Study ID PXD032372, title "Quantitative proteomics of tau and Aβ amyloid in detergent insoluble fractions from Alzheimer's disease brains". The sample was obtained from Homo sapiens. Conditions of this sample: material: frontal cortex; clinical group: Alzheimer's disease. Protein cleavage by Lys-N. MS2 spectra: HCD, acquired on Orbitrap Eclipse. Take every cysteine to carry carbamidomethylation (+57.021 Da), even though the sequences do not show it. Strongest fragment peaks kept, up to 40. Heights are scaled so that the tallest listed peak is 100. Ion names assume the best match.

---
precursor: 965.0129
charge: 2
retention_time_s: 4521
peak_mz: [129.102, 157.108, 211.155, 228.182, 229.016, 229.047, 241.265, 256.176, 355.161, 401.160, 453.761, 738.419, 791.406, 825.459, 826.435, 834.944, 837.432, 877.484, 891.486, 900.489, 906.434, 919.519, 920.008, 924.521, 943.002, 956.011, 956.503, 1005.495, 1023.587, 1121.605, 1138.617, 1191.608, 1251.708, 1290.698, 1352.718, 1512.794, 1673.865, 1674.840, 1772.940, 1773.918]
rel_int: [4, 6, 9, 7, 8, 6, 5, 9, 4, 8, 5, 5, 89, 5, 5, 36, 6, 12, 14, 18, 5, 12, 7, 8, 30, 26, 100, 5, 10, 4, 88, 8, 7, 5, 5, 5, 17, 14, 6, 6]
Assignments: 791.406 (y6); 906.434 (y7 +D); 1005.495 (y8 +V); 1191.608 (y10 +SV); 1290.698 (y11 +V); 1673.865 (y15); 837.432 (y15^2+); 1772.940 (y16 +V); 256.176 (b2 +RV); 738.419 (b7); 825.459 (b8 +S); 924.521 (b9 +V); 1023.587 (b10 +V); 1138.617 (b11 +D); 1251.708 (b12 +L); 1512.794 (b14 +TC); 834.944 (b15^2+ +R); 891.486 (b16^2+ +L); 453.761 (b9-H2O^2+); 1121.605 (b11-NH3); 826.435 (b15-NH3^2+); 228.182 (a2); 956.011 (precursor-H2O^2+); 956.503 (precursor-NH3^2+)
Proposed sequence: RVPTANVSVVDLTCRLE, 99%
Mods: only the fixed ones | Molecular formula: C81H141N25O27S | Calculated monoisotopic mass: 1928.0149 Da | Mass error: -1.9 ppm | Backbone bonds with an ion: 12 of 16 | Observed mass: 1928.011 Da | Specificity: one end was not made by the enzyme | Order not shown by the fragments: P3-N6, T13-C14